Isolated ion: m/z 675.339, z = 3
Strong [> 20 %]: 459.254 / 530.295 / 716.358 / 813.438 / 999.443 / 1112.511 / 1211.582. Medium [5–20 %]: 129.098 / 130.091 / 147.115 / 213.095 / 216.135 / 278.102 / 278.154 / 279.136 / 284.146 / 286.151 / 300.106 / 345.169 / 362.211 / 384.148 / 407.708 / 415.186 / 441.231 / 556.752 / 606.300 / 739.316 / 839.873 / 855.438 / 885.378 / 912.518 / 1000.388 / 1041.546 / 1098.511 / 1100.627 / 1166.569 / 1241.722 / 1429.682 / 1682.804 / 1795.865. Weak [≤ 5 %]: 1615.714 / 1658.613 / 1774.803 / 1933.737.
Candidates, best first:
1. NFQHPDPYIVPWAPGGTK, 90%
Mods: none
Calculated monoisotopic mass: 2022.9952 Da
Cleavages seen: 7 of 17
Assignments: 147.12 = y1 | 459.25 = y5 | 530.30 = y6 | 556.75 = b9^2 | 606.30 = b10^2 | 739.32 = b6 | 813.44 = y8 | 999.44 = b8 | 1112.51 = b9 | 1211.58 = b10

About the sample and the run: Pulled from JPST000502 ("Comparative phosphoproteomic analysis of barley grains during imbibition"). The peptides result from digestion with trypsin. Acquisition instrument: TripleTOF 5600.